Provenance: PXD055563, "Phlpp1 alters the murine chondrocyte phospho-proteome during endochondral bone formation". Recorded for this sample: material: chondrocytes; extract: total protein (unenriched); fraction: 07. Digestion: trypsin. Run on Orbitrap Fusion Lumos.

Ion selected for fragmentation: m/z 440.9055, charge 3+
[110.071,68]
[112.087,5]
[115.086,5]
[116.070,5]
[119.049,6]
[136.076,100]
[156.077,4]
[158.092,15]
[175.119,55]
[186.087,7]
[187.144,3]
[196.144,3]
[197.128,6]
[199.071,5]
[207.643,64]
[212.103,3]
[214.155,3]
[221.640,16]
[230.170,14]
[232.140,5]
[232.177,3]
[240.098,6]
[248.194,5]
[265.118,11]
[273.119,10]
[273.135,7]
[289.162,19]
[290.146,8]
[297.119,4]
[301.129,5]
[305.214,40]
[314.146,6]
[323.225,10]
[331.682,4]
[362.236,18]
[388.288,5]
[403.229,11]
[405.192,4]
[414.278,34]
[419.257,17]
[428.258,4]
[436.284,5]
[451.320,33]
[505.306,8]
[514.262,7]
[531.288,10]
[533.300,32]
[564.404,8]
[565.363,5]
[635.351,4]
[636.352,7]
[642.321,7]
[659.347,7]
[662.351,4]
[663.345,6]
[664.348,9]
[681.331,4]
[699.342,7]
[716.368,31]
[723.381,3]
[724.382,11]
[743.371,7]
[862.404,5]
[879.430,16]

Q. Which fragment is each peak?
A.
136.08: imm(Y)
110.07: imm(H)
175.12: y1
305.21: tag ion
414.28: a1
716.37: y6
879.43: y7
221.64: b1 2+
158.09: y1-NH3
403.23: y3
531.29: y4
273.12: y2-NH3
290.15: y2
699.34: y6-NH3
186.09: internal GQ
514.26: y4-NH3
659.35: y5
642.32: y5-NH3
314.15: internal GQQ
112.09: imm(R-NH3)
862.40: y7-NH3
662.35: b3
331.68: b3 2+

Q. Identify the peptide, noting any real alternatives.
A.
1. [+304.2071]-HYGQQIDR | very strong

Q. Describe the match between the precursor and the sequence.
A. A theoretical m/z of 440.9042 puts the error at +3.0 ppm.

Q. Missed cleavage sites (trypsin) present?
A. None.

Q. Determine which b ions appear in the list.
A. b1 and b3.

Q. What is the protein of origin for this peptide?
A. Zinc phosphodiesterase ELAC protein 2 (Elac2, Q80Y81), residues 523 to 530.